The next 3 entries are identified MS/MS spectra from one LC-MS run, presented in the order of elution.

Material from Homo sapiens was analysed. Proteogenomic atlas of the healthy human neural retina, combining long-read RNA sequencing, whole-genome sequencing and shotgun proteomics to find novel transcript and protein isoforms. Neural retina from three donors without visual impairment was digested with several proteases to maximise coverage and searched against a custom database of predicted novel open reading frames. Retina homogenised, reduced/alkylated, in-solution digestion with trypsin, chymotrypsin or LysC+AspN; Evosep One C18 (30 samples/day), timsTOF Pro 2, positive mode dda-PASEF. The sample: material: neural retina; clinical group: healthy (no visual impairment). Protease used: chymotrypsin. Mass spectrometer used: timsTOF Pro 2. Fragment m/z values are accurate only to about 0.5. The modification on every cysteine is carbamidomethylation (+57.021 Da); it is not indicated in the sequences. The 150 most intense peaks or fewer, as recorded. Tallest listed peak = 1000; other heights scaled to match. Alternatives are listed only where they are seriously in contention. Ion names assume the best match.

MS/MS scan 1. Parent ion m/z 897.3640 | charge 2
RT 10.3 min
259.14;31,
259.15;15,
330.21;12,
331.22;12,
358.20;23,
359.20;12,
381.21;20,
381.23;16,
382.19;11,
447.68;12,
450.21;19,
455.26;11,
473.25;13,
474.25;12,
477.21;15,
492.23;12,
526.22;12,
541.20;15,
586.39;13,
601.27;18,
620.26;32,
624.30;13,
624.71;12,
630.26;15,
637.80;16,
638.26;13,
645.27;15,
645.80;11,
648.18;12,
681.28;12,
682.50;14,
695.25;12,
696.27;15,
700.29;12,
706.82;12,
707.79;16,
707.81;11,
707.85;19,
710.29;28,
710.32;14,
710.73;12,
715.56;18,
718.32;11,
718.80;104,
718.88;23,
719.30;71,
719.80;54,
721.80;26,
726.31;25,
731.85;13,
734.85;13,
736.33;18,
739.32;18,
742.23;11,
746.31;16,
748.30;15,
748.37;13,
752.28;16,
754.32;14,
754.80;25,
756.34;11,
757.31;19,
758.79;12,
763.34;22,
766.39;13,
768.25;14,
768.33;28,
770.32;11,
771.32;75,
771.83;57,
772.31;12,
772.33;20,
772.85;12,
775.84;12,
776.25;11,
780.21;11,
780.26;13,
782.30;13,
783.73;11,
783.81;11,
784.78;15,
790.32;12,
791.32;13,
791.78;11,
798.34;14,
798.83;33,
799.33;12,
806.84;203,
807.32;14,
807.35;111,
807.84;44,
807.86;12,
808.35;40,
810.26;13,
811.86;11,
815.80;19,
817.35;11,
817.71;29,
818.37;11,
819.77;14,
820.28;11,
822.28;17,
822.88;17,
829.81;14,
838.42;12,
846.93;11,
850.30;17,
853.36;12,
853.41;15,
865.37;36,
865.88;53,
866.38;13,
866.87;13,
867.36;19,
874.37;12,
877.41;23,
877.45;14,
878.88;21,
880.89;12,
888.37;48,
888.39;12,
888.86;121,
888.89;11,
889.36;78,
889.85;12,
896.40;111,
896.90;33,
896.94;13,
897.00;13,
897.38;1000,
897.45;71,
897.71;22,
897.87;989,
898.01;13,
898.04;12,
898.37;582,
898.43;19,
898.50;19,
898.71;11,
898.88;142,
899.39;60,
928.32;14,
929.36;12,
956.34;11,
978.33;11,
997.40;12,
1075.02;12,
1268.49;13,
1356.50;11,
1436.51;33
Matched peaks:
| m/z | ion |
|---|---|
| 381.21 | y(3) |
| 770.32 | y(6) |
| 1436.51 | y(12) |
| 718.80 | y(12)++ |
| 768.33 | y(13)++ |
| 259.14 | b(3) |
| 358.20 | b(4) |
| 455.26 | b(5) |
| 853.41 | b(8) |
| 771.32 | b(14)++ |
| 806.84 | b(15)++ |
| 492.23 | y(4)-NH3 |
| 752.28 | y(6)-H2O |
| 810.26 | y(7)-NH3 |
| 1268.49 | b(12)-NH3 |
| 330.21 | a(4) |
| 541.20 | a(6) |
| 888.37 | precursor-H2O++ |
Proposed sequence: GSNVPNM[Oxidation]HNGM[Oxidation]NQQAY
Match confidence: fairly high, 90%
Protein: Probable ATP-dependent RNA helicase DDX5 (DDX5, P17844) | Protein positions: 578-593

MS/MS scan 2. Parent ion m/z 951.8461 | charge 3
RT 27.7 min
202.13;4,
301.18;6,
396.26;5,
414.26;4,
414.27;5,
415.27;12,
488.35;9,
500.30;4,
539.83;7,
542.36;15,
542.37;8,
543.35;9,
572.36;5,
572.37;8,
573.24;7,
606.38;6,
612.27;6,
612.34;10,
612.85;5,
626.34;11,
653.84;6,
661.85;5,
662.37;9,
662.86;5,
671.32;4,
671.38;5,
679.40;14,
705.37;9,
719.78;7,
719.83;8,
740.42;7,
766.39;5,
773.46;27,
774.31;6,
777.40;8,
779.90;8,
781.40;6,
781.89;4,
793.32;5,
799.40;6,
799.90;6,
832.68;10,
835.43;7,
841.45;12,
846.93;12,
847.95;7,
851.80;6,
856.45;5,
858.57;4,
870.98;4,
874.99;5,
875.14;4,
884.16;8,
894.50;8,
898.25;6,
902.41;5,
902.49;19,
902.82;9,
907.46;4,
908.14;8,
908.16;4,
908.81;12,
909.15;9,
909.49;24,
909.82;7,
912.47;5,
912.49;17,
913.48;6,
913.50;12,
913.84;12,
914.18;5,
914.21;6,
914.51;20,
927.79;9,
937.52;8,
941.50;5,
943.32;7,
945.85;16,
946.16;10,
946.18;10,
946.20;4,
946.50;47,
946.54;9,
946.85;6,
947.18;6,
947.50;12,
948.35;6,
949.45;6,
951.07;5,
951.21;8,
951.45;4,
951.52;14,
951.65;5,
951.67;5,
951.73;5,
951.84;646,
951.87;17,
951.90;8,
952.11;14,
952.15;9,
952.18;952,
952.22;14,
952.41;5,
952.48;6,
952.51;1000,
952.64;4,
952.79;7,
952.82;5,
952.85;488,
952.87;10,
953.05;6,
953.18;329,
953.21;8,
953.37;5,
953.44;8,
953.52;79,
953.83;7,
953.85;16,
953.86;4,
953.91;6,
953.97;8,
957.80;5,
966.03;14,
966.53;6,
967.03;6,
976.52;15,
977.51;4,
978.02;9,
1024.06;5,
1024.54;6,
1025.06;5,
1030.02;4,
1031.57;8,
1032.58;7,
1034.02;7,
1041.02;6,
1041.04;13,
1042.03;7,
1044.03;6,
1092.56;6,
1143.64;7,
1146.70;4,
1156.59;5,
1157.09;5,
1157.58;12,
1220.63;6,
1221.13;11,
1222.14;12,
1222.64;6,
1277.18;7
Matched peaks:
| m/z | ion |
|---|---|
| 488.35 | y(4) |
| 773.46 | y(7) |
| 902.49 | y(8) |
| 1143.64 | y(10) |
| 858.57 | y(16)++ |
| 966.03 | y(18)++ |
| 1156.59 | y(21)++ |
| 1220.63 | y(22)++ |
| 1277.18 | y(23)++ |
| 301.18 | b(3) |
| 414.27 | b(4) |
| 542.36 | b(5) |
| 679.40 | b(6) |
| 1024.54 | b(9) |
| 705.37 | b(13)++ |
| 799.40 | b(15)++ |
| 912.49 | b(17)++ |
| 976.52 | b(18)++ |
| 1041.04 | b(19)++ |
| 945.85 | precursor-H2O+++ |
| 774.31 | y(7) isotope |
Proposed sequence: DGKIKHEDTNLASSTIIKEGIDRTVL
Match confidence: high, 99%
Protein: S-arrestin (SAG, P10523) | Protein positions: 300-325

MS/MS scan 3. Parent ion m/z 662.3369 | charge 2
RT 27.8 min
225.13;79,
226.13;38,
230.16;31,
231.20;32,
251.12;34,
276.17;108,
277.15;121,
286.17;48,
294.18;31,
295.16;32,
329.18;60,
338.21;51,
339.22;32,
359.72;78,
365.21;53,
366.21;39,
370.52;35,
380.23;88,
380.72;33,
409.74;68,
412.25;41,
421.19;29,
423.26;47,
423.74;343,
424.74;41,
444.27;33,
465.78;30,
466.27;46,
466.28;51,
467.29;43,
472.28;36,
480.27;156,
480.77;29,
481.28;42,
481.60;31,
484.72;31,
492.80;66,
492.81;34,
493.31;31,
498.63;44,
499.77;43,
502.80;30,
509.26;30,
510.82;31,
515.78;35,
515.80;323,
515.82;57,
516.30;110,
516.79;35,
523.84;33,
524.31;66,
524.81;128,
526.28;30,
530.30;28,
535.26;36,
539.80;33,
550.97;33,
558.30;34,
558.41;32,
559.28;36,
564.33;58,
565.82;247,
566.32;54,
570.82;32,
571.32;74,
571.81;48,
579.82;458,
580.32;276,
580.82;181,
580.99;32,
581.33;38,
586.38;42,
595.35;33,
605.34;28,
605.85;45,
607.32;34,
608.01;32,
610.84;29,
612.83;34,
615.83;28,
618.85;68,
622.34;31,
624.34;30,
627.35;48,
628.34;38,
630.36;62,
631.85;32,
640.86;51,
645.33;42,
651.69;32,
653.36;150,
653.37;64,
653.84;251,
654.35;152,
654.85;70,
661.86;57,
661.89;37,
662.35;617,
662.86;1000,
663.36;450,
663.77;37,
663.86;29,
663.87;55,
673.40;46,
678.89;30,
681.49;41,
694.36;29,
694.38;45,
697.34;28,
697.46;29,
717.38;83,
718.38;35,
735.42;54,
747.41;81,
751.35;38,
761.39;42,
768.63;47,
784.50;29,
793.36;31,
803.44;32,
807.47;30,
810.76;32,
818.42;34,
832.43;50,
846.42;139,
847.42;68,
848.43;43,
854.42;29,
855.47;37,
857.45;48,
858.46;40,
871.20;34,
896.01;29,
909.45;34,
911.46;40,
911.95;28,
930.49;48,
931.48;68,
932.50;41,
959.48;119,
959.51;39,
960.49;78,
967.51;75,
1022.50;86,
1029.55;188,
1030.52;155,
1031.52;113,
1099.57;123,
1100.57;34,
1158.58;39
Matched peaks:
| m/z | ion |
|---|---|
| 294.18 | y(2) |
| 365.21 | y(3) |
| 607.32 | y(5) |
| 857.45 | y(7) |
| 1099.57 | y(9) |
| 618.85 | y(10)++ |
| 225.13 | b(2) |
| 338.21 | b(3) |
| 580.32 | b(5) |
| 717.38 | b(6) |
| 846.42 | b(7) |
| 423.74 | b(7)++ |
| 959.48 | b(8) |
| 480.27 | b(8)++ |
| 515.80 | b(9)++ |
| 1158.58 | b(10) |
| 579.82 | b(10)++ |
| 276.17 | y(2)-H2O |
| 277.15 | y(2)-NH3 |
| 818.42 | a(7) |
| 653.36 | precursor-H2O++ |
| 718.38 | b(6) isotope |
| 847.42 | b(7) isotope |
| 1100.57 | y(9) isotope |
Proposed sequence: SHLELHELAQF
Match confidence: high, 99%
Protein: Retinal cone rhodopsin-sensitive cGMP 3',5'-cyclic phosphodiesterase subunit gamma (PDE6H, Q13956) | Protein positions: 70-80